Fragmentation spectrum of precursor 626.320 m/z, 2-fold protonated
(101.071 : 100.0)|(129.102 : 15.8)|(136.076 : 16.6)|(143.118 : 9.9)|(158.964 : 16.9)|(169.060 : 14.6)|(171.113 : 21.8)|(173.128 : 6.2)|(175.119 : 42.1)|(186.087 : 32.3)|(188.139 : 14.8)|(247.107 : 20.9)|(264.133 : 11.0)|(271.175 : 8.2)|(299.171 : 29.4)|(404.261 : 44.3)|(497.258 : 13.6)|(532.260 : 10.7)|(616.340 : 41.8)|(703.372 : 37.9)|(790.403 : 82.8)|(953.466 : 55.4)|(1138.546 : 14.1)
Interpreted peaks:
imm(Q) 101.071
imm(Y) 136.076
a2+ 143.118
b2+ 171.113
y1+ 175.119
internal GQ 186.087
a3+ 271.175
b3+ 299.171
y3+ 404.261
y9-H2O++ 532.260
y5+ 616.340
y6+ 703.372
y7+ 790.403
y8+ 953.466
y10+ 1138.546
Proposed peptide: LGQYSSPDTKR
Confidence: firm
Also possible: n/a
Modifications: none | Theoretical neutral mass: 1250.6255 Da | Bonds covered: 8 of 10 | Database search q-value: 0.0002 | Neutral mass: 1250.625 Da | Order not shown by the fragments: P7-D8, T9-K10

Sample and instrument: Organism(s): Rattus norvegicus. Experimental condition: method: nanoLC-MS/MS, data-dependent acquisition, label-free. The proteins were cleaved with trypsin.